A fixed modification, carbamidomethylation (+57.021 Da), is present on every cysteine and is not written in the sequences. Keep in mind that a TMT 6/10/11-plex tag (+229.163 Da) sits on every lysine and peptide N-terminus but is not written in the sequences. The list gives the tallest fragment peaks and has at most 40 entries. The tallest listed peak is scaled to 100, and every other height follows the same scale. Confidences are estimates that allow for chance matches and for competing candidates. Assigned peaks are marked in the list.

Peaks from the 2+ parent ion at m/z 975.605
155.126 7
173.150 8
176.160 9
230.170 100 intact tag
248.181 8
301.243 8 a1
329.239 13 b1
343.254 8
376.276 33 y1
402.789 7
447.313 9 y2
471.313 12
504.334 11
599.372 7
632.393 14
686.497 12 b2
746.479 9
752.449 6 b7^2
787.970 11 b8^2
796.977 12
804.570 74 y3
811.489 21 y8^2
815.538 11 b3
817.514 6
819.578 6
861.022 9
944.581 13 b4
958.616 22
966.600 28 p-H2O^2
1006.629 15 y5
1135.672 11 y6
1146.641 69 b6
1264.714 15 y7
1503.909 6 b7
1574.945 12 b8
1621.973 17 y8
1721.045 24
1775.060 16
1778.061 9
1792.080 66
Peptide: VKEESDKAK
Chance of being right: 99%
Not ruled out: nothing close
Mods: only the fixed ones | Calculated mass: 1949.1969 Da | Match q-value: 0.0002 | Measured neutral mass: 1949.195 Da | Order taken from the database: S5-D6

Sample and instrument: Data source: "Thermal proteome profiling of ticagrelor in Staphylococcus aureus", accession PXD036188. The sample material stems from Staphylococcus aureus. The sample: tmt mix: ticagrelor doses and temperatures (2D thermal proteome profiling). The protease here was trypsin. Mass spectrometer used: Q Exactive.